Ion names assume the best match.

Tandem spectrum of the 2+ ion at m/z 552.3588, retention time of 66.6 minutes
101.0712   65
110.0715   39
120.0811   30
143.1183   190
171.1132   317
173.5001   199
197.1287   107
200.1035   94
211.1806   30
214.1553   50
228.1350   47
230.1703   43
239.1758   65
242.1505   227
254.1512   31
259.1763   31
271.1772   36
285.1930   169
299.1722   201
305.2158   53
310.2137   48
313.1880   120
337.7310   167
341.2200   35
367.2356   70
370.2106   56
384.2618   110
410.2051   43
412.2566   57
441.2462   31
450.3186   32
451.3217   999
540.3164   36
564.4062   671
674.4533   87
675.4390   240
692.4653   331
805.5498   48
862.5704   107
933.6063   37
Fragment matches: 451.3217 y1 +K[TMTpro] | 564.4062 y2 +I | 692.4653 y3 +Q | 805.5498 y4 +L | 862.5704 y5 +G | 933.6063 y6 +A | 171.1132 b2 +VA | 242.1505 b3 +A | 299.1722 b4 +G | 412.2566 b5 +L | 540.3164 b6 +Q | 674.4533 y3-H2O | 675.4390 y3-NH3 | 143.1183 a2 | 214.1553 a3 | 271.1772 a4 | 384.2618 a5 | 200.1035 int AAG | 313.1880 int AAGL | 370.2106 int AGLQ | 101.0712 immonium Q | 305.2158 whole tag
Leading candidate: VAAGLQIK[TMTpro]
Estimated confidence: 99%
Modifications: a TMTpro tag on K8 | Elemental formula: C44[13C]7H91N11[15N]2O13 | Calculated mass: 1102.7035 Da | Precursor error: -0.4 ppm | Share of listed intensity explained: 77% | Neutral mass: 1102.703 Da

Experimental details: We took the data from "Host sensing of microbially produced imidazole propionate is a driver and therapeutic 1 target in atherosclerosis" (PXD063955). The sample analysed here came from Mus musculus. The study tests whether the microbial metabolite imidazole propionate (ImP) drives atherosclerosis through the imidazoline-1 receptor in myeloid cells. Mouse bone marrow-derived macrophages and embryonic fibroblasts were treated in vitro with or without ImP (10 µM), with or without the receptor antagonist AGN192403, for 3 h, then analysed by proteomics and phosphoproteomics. Proteolytic enzyme: trypsin. Acquired on Orbitrap Fusion with HCD.